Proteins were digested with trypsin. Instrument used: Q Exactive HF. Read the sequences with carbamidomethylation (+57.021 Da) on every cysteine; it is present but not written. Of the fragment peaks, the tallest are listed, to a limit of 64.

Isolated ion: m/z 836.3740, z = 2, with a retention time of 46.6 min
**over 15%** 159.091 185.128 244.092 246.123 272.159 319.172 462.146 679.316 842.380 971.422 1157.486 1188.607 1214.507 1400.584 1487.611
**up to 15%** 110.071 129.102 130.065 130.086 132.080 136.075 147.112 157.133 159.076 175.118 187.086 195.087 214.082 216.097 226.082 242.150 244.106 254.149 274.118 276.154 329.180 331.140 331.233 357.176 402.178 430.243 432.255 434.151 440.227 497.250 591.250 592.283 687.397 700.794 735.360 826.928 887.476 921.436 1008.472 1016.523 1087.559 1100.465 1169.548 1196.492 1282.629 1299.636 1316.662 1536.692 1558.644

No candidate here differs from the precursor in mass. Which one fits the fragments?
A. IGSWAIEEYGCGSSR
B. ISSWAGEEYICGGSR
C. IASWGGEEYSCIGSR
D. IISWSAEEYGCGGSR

Answer: C
Tally of matched b and y ions: 3 for A, 3 for B, 16 for C and 3 for D.

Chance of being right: 0.99
Interpreted peaks: imm(Y) (136.075); a2 (157.133); internal AS (159.076); imm(W) (159.091); y1 (175.118); b2 (185.128); internal GGE-H2O (226.082); internal GGE (244.092); internal WG (244.106); internal SW-CO (246.123); b3-H2O (254.149); b3 (272.159); internal SW (274.118); y3 (319.172); internal SWG (331.140); internal ASWG (402.178); y4 (432.255); b4-H2O (440.227); b5-H2O (497.250); y5 (592.283); y6 (679.316); y12++ (700.794); y7 (842.380); y8 (971.422); y9 (1100.465); y10 (1157.486); y11-H2O (1196.492); y11 (1214.507); y12 (1400.584); y13 (1487.611); y14 (1558.644)